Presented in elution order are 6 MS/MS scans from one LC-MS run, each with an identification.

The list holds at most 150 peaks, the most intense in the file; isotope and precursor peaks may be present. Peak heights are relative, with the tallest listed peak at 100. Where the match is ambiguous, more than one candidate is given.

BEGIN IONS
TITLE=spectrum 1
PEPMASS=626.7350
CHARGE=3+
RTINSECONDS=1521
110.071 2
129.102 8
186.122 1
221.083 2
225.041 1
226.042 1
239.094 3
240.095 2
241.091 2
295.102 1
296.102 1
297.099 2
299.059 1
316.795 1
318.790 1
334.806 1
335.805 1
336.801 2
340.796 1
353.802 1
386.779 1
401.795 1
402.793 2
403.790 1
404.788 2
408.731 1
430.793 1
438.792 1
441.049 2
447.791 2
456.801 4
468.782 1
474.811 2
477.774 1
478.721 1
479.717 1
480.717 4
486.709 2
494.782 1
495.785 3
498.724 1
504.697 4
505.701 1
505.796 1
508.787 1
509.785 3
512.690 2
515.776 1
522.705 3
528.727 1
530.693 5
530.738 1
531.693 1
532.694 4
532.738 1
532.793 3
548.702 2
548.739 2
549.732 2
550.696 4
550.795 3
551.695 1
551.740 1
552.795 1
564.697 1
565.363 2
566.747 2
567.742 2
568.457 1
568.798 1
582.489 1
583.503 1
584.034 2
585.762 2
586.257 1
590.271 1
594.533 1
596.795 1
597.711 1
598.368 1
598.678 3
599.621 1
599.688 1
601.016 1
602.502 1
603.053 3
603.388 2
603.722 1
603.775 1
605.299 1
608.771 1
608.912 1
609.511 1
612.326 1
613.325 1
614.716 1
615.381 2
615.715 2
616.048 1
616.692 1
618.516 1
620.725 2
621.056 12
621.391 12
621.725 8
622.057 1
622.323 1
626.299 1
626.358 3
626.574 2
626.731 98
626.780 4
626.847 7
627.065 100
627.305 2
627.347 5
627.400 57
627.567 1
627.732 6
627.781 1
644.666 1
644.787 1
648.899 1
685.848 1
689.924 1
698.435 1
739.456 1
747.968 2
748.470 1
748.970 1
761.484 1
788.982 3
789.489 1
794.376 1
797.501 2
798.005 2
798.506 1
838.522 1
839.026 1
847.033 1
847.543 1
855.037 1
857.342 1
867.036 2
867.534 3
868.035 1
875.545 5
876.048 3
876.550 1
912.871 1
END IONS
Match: KGVVVVIKRRSGQRKPA [0.90]
Calculated monoisotopic mass: 1877.1799 Da; Precursor mass error: +1.7 ppm; Species: Homo sapiens; Neutral mass: 1877.183 Da
Peaks accounted for: 627.065: precursor+++ isotope, 626.731: precursor+++, 627.400: precursor+++ 2nd isotope, 621.391: precursor-NH3+++ isotope, 621.056: precursor-NH3+++, 621.725: precursor-NH3+++ 2nd isotope, 627.732: precursor+++ 3rd isotope, 875.545: y16++, 876.048: y16++ isotope, 867.534: y16-NH3++ isotope, 788.982: y14-NH3++, 867.036: y16-NH3++, 797.501: y14++, 747.968: y13++, 620.725: precursor-H2O+++, 584.034: y16+++, 798.005: y14++ isotope, 565.363: b6-NH3+, 868.035: y16-NH3++ 2nd isotope, 789.489: y14-NH3++ isotope, 739.456: y13-NH3++, 748.970: y13++ 2nd isotope, 698.435: y12++, 622.057: precursor-NH3+++ 3rd isotope, 748.470: y13++ isotope, 648.899: y11++, 798.506: y14++ 2nd isotope, 847.033: y15++, 186.122: b2+, 876.550: y16++ 2nd isotope, 689.924: y12-NH3++, 839.026: y15-NH3++ isotope, 838.522: y15-NH3++

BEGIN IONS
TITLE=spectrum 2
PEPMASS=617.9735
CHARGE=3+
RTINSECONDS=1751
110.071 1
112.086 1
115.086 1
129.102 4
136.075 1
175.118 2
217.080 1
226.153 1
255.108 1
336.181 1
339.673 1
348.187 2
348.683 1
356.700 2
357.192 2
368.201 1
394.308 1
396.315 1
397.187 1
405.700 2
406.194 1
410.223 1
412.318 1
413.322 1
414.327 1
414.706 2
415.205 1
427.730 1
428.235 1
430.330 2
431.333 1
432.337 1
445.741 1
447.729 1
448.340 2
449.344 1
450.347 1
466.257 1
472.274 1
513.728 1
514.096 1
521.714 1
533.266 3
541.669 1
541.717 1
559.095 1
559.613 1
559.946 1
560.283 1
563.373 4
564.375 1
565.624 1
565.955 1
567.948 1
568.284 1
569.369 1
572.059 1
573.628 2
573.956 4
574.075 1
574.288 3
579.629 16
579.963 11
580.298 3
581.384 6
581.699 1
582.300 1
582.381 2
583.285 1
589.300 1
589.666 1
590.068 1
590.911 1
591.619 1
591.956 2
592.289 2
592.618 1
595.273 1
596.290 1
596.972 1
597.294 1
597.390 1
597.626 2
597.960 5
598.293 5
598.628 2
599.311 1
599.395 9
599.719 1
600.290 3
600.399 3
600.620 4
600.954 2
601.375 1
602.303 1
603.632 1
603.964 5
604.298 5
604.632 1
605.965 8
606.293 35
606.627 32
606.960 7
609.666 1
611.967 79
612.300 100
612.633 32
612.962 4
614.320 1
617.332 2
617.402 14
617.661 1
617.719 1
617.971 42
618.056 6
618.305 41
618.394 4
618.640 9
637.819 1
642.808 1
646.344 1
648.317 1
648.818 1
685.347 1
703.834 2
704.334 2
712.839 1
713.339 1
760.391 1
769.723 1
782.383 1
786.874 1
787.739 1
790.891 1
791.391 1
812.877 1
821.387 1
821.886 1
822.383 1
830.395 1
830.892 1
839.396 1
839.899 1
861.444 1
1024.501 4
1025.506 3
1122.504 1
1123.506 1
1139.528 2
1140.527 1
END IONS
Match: DRRERDYTNLPSSSR [0.90]
Calculated monoisotopic mass: 1850.8983 Da; Precursor mass error: +0.2 ppm; Species: Homo sapiens; Neutral mass: 1850.899 Da
Peaks accounted for: 612.300: precursor-NH3+++, 611.967: precursor-H2O+++, 617.971: precursor+++, 618.305: precursor+++ isotope, 612.633: precursor-NH3+++ isotope, 579.629: y14+++, 579.963: y14+++ isotope, 618.640: precursor+++ 2nd isotope, 1024.501: y9+, 612.962: precursor-NH3+++ 2nd isotope, 580.298: y14+++ 2nd isotope, 533.266: y5+, 1025.506: y9+ isotope, 703.834: y12-H2O++, 405.700: b6-H2O++, 175.118: y1+, 348.187: b5-H2O++, 1139.528: y10+, 357.192: b5++, 414.706: b6++, 704.334: y12-H2O++ isotope, 406.194: b6-NH3++, 790.891: y13++, 648.818: y11++ isotope, 1140.527: y10+ isotope, 712.839: y12++, 428.235: b3+, 830.892: b14-NH3++, 648.317: y11++, 791.391: y13++ isotope, 348.683: b5-NH3++, 830.395: b14-H2O++, 136.075: imm(Y), 839.899: b14++ isotope, 410.223: b3-H2O+, 1122.504: y10-NH3+, 782.383: y13-NH3++, 646.344: y6+, 839.396: b14++, 713.339: y12++ isotope, 415.205: b6++ isotope, 861.444: y8+, 595.273: b9-NH3++, 760.391: y7+, 255.108: b2-NH3+, 1123.506: y10-NH3+ isotope, 112.086: imm(R-NH3), 786.874: b13-H2O++

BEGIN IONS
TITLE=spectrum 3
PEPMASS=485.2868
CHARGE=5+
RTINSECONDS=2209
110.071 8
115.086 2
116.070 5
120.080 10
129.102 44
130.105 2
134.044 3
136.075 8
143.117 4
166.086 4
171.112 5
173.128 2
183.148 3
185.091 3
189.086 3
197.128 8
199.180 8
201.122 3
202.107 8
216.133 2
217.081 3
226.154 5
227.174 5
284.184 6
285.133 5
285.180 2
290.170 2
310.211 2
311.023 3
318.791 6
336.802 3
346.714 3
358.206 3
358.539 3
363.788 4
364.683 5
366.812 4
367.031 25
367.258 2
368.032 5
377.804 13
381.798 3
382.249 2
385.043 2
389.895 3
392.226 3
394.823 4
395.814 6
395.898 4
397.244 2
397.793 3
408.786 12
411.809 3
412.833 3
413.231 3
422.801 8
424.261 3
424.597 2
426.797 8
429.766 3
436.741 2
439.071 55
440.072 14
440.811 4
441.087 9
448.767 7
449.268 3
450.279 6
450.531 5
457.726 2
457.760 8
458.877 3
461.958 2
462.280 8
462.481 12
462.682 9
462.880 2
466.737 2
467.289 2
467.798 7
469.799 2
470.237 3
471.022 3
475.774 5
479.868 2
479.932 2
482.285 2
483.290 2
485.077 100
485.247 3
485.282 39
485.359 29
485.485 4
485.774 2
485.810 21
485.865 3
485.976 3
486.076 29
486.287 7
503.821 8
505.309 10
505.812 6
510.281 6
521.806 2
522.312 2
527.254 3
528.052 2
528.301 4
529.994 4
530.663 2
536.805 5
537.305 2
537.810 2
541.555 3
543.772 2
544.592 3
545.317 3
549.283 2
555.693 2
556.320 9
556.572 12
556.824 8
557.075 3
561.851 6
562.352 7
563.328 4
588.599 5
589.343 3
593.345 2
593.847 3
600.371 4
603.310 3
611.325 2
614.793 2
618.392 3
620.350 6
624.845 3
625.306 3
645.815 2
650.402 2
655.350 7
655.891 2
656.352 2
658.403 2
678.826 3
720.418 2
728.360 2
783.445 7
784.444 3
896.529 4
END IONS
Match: DPKFHPLHSKIIIIKKGHAKD [0.90]
Calculated monoisotopic mass: 2421.4009 Da; Precursor mass error: -1.3 ppm; Species: Homo sapiens; Neutral mass: 2421.398 Da
Peaks accounted for: 485.282: precursor^5, 462.481: y20^5 isotope, 120.080: imm(F), 505.309: y9++, 462.682: y20^5 2nd isotope, 462.280: y20^5, 110.071: imm(H), 783.445: y7+, 448.767: y8++, 655.350: y6+, 562.352: y10++ isotope, 561.851: y10++, 505.812: y9++ isotope, 485.485: precursor^5 isotope, 896.529: y8+, 529.994: y14+++, 527.254: y5+, 134.044: y1+, 449.268: y8++ isotope, 392.226: y7++, 618.392: y11++, 470.237: y4+, 185.091: a2+, 625.306: b5+, 784.444: y7+ isotope, 462.880: y20^5 3rd isotope, 656.352: y6+ isotope

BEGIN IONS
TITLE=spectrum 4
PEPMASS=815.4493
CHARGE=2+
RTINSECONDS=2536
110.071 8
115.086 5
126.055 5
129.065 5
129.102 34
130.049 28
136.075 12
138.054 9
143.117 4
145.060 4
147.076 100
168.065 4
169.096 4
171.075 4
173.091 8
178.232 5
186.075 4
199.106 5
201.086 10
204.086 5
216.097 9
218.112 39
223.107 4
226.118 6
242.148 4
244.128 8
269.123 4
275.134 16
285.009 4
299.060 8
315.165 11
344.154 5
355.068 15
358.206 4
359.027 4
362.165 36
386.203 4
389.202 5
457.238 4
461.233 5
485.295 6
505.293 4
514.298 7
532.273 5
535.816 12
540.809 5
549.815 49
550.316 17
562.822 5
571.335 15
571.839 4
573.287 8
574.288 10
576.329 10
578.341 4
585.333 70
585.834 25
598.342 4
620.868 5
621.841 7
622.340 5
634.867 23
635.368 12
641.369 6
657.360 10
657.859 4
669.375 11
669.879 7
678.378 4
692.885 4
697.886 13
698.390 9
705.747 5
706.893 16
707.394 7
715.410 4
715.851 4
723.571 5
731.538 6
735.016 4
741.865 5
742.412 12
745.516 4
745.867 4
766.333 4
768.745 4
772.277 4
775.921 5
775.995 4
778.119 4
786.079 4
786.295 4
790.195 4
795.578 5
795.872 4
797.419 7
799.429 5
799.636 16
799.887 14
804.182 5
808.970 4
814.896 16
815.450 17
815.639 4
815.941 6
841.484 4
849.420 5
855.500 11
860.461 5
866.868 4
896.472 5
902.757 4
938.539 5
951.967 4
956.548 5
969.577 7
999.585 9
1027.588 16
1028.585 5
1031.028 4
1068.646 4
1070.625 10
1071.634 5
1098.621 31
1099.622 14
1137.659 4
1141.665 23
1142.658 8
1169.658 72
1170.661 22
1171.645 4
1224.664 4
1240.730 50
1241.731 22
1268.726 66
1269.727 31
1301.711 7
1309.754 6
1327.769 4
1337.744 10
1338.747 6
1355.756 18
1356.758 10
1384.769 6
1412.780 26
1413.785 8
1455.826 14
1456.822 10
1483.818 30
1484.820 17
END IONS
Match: AEKGVRTLTAAAVSGAQ [0.99]
Calculated monoisotopic mass: 1628.8846 Da; Precursor mass error: -0.3 ppm; Species: Homo sapiens; Neutral mass: 1628.884 Da
Peaks accounted for: 147.076: y1+, 1169.658: b12+, 585.333: b12++, 1268.726: b13+, 1240.730: a13+, 549.815: b11++, 218.112: y2+, 362.165: y4+, 1098.621: b11+, 1269.727: b13+ isotope, 1483.818: b16+, 130.049: y1-NH3+, 1412.780: b15+, 585.834: b12++ isotope, 634.867: b13++, 1141.665: a12+, 1170.661: b12+ isotope, 1241.731: a13+ isotope, 1355.756: b14+, 550.316: b11++ isotope, 1484.820: b16+ isotope, 815.450: precursor++, 275.134: y3+, 706.893: b15++, 1027.588: b10+, 1099.622: b11+ isotope, 1455.826: a16+, 697.886: b15-H2O++, 742.412: b7+, 635.368: b13++ isotope, 315.165: internal-EKG, 669.375: b14-H2O++, 855.500: b8+, 1337.744: b14-H2O+, 201.086: b2+, 1070.625: a11+, 1356.758: b14+ isotope, 1456.822: a16+ isotope, 576.329: b12-H2O++, 216.097: internal-SGA, 698.390: b15-H2O++ isotope, 999.585: a10+, 1413.785: b15+ isotope, 173.091: a2+, 244.128: internal-TAA, 707.394: b15++ isotope, 669.879: b14-H2O++ isotope, 1301.711: y14+, 514.298: b10++, 226.118: internal-TAA-H2O, 1338.747: b14-H2O+ isotope, 641.369: b6+, 1071.634: a11+ isotope, 540.809: b11-H2O++, 1028.585: b10+ isotope, 461.233: y5+, 344.154: y4-H2O+, 532.273: y6+, 956.548: b9+, 938.539: b9-H2O+, 129.065: y1-H2O+, 145.060: internal-SG, 678.378: b14++, 386.203: b4+, 242.148: internal-AAV, 1327.769: a14+, 358.206: a4+, 715.410: y15++, 505.293: b10-H2O++

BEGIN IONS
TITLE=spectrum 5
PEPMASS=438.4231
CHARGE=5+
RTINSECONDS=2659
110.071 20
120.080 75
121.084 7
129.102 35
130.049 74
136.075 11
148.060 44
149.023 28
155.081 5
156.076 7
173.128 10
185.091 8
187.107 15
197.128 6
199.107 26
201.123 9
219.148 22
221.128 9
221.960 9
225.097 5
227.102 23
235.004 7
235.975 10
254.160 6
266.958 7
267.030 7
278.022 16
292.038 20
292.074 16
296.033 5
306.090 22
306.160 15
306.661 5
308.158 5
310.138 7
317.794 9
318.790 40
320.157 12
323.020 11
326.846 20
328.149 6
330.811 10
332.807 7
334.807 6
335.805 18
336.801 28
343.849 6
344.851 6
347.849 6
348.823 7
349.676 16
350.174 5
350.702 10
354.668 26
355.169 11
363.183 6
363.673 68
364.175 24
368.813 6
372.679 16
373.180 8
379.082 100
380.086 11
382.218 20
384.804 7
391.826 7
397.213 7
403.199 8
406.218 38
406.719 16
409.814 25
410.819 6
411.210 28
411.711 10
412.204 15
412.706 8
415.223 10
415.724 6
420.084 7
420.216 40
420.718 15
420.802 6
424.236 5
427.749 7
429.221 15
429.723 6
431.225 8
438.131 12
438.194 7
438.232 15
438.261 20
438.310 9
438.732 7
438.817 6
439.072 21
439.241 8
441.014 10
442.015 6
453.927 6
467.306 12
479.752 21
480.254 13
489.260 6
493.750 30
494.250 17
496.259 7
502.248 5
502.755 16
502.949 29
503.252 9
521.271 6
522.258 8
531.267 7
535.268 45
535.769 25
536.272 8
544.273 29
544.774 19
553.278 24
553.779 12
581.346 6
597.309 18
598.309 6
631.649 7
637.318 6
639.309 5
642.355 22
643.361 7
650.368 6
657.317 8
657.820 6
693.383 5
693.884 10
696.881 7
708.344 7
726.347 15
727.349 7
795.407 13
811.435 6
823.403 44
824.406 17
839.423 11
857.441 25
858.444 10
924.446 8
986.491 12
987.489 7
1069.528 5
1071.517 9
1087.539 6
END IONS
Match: EPHRHSIFTPETNPRAGLE [0.98]
Calculated monoisotopic mass: 2187.0821 Da; Precursor mass error: -1.4 ppm; Species: Homo sapiens; Neutral mass: 2187.079 Da
Peaks accounted for: 120.080: imm(F), 130.049: y1-H2O+, 363.673: b6-H2O++, 148.060: y1+, 420.216: b7-H2O++, 493.750: y9++, 544.273: b9-H2O++, 199.107: a2+, 857.441: b7+, 553.278: b9++, 364.175: b6-H2O++ isotope, 227.102: b2+, 642.355: y6+, 382.218: internal-PRAG, 110.071: imm(H), 544.774: b9-H2O++ isotope, 494.250: y9++ isotope, 502.755: b8++, 372.679: b6++, 429.221: b7++, 726.347: b6-H2O+, 420.718: b7-H2O++ isotope, 320.157: b5-H2O++, 986.491: y9+, 553.779: b9++ isotope, 839.423: b7-H2O+, 858.444: b7+ isotope, 503.252: b8++ isotope, 431.225: internal-HRH, 439.241: internal-NPRA, 657.317: b5+, 373.180: b6++ isotope, 121.084: imm(F) isotope, 727.349: b6-H2O+ isotope, 643.361: y6+ isotope, 310.138: internal-TPE-H2O, 987.489: y9+ isotope, 1087.539: b9-H2O+, 429.723: b7++ isotope, 328.149: internal-TPE, 639.309: b5-H2O+, 502.248: b4-H2O+

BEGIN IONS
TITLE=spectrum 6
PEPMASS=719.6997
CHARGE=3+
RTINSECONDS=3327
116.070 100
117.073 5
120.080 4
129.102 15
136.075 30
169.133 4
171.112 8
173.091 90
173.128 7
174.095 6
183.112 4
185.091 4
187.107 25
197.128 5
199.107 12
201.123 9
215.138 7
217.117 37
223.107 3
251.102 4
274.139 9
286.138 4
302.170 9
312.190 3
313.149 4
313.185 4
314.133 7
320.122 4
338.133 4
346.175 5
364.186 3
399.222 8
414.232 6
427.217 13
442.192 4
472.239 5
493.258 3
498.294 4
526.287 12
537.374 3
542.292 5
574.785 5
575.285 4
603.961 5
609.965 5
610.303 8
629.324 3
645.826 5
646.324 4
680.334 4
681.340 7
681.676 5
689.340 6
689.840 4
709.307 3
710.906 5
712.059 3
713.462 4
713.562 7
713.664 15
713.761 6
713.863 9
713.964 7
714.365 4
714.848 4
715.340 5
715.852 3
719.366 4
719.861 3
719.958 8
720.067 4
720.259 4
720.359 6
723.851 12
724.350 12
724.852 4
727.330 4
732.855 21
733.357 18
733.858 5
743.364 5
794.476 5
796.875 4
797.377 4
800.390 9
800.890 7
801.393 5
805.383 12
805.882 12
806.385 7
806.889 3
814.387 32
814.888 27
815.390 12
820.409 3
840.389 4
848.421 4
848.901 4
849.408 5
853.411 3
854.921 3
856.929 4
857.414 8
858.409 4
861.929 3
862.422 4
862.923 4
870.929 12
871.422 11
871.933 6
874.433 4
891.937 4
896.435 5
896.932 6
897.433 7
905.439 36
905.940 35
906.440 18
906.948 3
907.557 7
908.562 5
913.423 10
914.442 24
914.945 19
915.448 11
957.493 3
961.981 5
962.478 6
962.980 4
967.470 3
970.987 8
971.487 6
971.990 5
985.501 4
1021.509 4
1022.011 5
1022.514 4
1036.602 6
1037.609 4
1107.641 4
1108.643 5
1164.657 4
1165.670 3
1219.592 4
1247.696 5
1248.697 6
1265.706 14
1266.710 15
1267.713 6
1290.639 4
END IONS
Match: TPSKQSNNKYAASSYLSLTP [0.99]
Calculated monoisotopic mass: 2156.0750 Da; Precursor mass error: +1.1 ppm; Neutral mass: 2156.077 Da
Peaks accounted for: 116.070: y1+, 217.117: y2+, 905.439: b17-H2O++, 905.940: b17-H2O++ isotope, 814.387: b15++, 136.075: imm(Y), 814.888: b15++ isotope, 914.442: b17++, 732.855: b14++, 914.945: b17++ isotope, 906.440: b17-H2O++ 2nd isotope, 733.357: b14++ isotope, 199.107: b2+, 815.390: b15++ 2nd isotope, 724.350: b14-H2O++ isotope, 723.851: b14-H2O++, 805.383: b15-H2O++, 805.882: b15-H2O++ isotope, 870.929: b16++, 915.448: b17++ 2nd isotope, 201.123: internal-LS, 302.170: internal-SLT, 970.987: b18++, 610.303: b11++, 857.414: b8+, 171.112: a2+, 399.222: y4-H2O+, 173.128: internal-LS-CO, 806.385: b15-H2O++ 2nd isotope, 215.138: internal-LT, 962.478: b18-NH3++, 971.487: b18++ isotope, 689.340: b13++, 414.232: b4+, 733.858: b14++ 2nd isotope, 645.826: b12++, 197.128: internal-LT-H2O, 346.175: internal-SYL-H2O, 971.990: b18++ 2nd isotope, 961.981: b18-H2O++, 542.292: b5+, 743.364: b7+, 117.073: y1+ isotope, 1022.011: b19++ isotope, 574.785: b10++, 1021.509: b19++, 724.852: b14-H2O++ 2nd isotope, 862.422: b16-NH3++, 251.102: internal-SY, 1219.592: b11+, 680.334: b13-H2O++, 320.122: internal-SSY-H2O, 1290.639: b12+, 1022.514: b19++ 2nd isotope, 840.389: b8-NH3+, 862.923: b16-NH3++ isotope, 183.112: internal-LS-H2O, 286.138: b3+, 646.324: b12++ isotope, 689.840: b13++ isotope, 985.501: b9+, 338.133: internal-SSY, 962.980: b18-NH3++ isotope, 575.285: b10++ isotope, 313.185: internal-PSK, 861.929: b16-H2O++, 629.324: b6+, 493.258: b9++, 223.107: internal-SY-CO, 806.889: b15-H2O++ 3rd isotope, 906.948: b17-H2O++ 3rd isotope, 312.190: y3-H2O+, 364.186: internal-SYL
Probable second peptide in the scan: PSEIVPETNPTSPA, 2+, precursor 719.86. Ions: 185.091: b2+, 187.107: y2+, 274.139: y3+, 314.133: b3+, 427.217: b4+, 472.239: y5+, 526.287: b5+, 913.423: y9+, 967.470: b9+

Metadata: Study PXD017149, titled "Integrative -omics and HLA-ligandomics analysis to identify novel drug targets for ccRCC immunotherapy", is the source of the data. The sample material stems from Homo sapiens. Conditions of this sample: material: tumor tissue; clinical group: clear cell renal cell carcinoma; extract: HLA class II peptides (Tü39 and L243 immunoprecipitation). No protease was used to prepare these peptides. Fragment spectra were generated by HCD and measured on LTQ Orbitrap.